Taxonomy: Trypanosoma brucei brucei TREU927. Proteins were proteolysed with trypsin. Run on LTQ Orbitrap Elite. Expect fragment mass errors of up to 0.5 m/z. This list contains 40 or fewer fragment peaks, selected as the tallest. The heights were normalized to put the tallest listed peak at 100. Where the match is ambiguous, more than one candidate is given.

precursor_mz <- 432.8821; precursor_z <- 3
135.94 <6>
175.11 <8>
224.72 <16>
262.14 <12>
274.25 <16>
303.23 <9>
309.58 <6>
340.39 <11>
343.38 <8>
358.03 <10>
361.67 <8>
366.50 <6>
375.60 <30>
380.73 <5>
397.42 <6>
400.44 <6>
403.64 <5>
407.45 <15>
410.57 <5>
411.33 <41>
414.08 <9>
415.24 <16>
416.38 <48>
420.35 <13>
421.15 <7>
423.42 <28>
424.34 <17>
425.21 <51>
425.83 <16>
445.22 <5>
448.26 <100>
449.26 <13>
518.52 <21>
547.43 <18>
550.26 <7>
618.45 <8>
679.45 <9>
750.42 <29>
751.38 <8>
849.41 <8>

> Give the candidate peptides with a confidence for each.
{"YRTEEAVWSR": "99%"}

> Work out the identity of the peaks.
175.11: y1, 224.72: y3^2, 262.14: y2, 274.25: y4^2, 303.23: b2-NH3, 340.39: b5^2, 375.60: b6^2, 416.38: b7-H2O^2, 425.21: b7^2, 448.26: y3, 449.26: y3 13C, 518.52: b8^2, 547.43: y4, 550.26: b4, 618.45: y5, 679.45: b5, 750.42: b6, 751.38: b6 13C, 849.41: b7